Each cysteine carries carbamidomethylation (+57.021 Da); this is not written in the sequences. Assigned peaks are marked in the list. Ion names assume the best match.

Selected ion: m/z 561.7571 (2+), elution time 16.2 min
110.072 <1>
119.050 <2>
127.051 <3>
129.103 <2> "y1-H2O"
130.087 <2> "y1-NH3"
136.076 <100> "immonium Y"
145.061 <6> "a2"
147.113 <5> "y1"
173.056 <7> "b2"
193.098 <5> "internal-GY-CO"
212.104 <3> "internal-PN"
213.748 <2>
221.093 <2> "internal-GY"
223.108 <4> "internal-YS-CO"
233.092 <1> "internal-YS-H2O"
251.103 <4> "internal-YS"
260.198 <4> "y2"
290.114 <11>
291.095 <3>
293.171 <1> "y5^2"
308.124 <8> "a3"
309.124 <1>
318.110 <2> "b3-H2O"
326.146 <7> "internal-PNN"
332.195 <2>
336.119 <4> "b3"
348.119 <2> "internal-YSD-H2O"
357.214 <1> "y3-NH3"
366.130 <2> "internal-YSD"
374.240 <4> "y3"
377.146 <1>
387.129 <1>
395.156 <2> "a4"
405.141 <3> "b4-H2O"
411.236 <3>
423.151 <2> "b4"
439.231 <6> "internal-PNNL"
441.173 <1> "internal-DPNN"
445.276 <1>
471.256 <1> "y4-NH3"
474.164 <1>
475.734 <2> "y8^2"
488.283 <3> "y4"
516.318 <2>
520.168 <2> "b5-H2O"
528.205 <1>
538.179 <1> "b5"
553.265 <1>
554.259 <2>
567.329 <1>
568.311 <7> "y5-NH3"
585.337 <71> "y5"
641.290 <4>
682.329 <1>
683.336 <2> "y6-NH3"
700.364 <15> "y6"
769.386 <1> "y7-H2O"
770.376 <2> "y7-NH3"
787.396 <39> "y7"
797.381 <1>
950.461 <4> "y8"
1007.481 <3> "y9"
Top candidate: N[Deamidated]GYSDPNNLK
Est. probability: 0.99
Mods: deamidation on N1
Elemental formula: C47H71N13O19
Intensity explained: 88%
Bonds covered: 9 of 9
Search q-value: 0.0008
Protein: Sucrase-isomaltase, intestinal (si, A0AC58HWA7)
Position in protein: 852-861
Protein's organism: Danio rerio
Precursor neutral mass: 1121.500 Da
Order not fixed by the main ion series: none

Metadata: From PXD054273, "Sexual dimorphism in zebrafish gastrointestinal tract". The sample analysed here came from Danio rerio. Conditions of this sample: material: gastrointestinal tract. Digestion: trypsin. Instrument and fragmentation method: Q Exactive HF, HCD.